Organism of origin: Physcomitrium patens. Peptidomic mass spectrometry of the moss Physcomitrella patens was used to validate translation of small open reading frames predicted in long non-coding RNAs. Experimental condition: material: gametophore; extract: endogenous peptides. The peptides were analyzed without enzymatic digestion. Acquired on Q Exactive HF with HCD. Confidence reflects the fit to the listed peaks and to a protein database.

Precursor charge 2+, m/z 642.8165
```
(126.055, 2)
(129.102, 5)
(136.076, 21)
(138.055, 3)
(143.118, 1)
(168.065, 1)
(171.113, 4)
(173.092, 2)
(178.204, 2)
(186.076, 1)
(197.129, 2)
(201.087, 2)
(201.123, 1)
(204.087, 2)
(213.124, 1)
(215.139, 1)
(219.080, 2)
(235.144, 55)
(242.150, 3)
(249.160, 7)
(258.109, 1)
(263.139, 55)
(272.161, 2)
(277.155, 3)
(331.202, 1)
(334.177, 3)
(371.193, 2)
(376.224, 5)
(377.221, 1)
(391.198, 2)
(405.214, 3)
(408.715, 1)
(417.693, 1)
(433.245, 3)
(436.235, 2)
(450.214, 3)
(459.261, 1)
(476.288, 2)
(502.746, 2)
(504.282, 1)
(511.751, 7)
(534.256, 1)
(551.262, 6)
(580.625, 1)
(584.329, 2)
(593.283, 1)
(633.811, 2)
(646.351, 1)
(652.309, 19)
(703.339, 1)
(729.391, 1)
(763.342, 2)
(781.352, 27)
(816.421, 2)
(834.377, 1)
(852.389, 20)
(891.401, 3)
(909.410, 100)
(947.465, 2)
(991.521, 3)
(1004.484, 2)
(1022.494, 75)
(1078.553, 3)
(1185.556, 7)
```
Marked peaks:
450.214	y4
551.262	y5
652.309	y6
781.352	y7
852.389	y8
909.410	y9
1022.494	y10
511.751	y10 2+
1185.556	y11
593.283	y11 2+
263.139	b2
376.224	b3
433.245	b4
504.282	b5
991.521	b9
1078.553	b10
763.342	y7-H2O
834.377	y8-H2O
417.693	y8-H2O 2+
891.401	y9-H2O
1004.484	y10-H2O
502.746	y10-H2O 2+
235.144	a2
476.288	a5
633.811	prec-H2O 2+
143.118	LG-CO internal
171.113	LG internal
173.092	AE-CO internal
201.087	AE internal
219.080	SM internal
242.150	LGA internal
249.160	YL-CO internal
258.109	GAE internal
277.155	YL internal
334.177	YLG internal
371.193	LGAE internal
405.214	YLGA internal
136.076	immonium Y
Peptide: VYLGAETTRSMG
Confidence in the match: 0.99
Elemental formula: C54H89N15O19S
Error: +0.4 ppm
Bond coverage: 10 of 11
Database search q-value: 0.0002
Protein: Photosystem I iron-sulfur center (psaC, Q6YXQ2)
Position in protein: 67-78
Organism: Physcomitrium patens
Measured neutral mass: 1283.618 Da
Order not fixed by the main ion series: M11-G12